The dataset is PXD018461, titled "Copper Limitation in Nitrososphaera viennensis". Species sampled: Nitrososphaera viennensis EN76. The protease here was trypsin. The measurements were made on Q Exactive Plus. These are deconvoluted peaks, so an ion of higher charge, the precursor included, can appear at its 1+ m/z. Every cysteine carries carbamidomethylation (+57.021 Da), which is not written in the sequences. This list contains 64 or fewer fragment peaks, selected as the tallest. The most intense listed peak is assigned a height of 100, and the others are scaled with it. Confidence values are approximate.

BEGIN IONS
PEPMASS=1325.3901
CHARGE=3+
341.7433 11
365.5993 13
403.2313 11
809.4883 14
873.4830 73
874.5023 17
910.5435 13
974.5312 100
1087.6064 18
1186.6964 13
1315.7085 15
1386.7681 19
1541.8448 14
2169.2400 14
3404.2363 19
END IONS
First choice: LSELASEVTGLRPVYLGPLSLTYQAEVLTPM[+15.9949]LLNAAK
Confidence: 0.60
Observed mass: 3973.148 Da
Matched peaks: y4 (403.2313), y8-64 (809.4883), y8 (873.4830), y9 (974.5312), y10 (1087.6064), y11 (1186.6964), y12 (1315.7085), y13 (1386.7681)